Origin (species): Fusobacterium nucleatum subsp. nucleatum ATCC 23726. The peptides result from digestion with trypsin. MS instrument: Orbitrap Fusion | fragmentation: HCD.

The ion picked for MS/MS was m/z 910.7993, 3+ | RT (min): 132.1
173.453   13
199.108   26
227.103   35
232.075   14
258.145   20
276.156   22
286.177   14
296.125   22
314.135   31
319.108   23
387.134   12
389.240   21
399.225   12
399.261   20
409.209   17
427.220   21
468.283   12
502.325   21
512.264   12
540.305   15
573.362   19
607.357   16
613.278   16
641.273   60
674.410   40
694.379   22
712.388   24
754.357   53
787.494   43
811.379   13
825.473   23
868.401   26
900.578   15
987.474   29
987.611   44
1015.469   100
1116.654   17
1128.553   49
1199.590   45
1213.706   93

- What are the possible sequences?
  DGMTVHIGGFIAC[+57.0215]GTPESIITALIEK (99%)

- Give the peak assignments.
  y_2 (276.16) | y_3 (389.24) | y_4 (502.33) | y_5 (573.36) | y_6 (674.41) | y_7 (787.49) | y_8 (900.58) | y_9 (987.61) | y_10 (1116.65) | y_11 (1213.71) | y_11++ (607.36) | b_6 (641.27) | b_7 (754.36) | b_8 (811.38) | b_9 (868.40) | b_10 (1015.47) | b_11 (1128.55) | b_12 (1199.59) | y_2-H2O (258.15) | b_4-H2O (387.13) | a_6 (613.28) | a_10 (987.47) | int TP (199.11) | int PE (227.10) | int AC[+57.0215] (232.08) | int ITA (286.18) | int PES-H2O (296.13) | int PES (314.14) | int C[+57.0215]GT (319.11) | int IITA (399.26) | int PESI (427.22) | int PESII (540.31)

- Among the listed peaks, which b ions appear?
  b6, b7, b8, b9, b10, b11 and b12.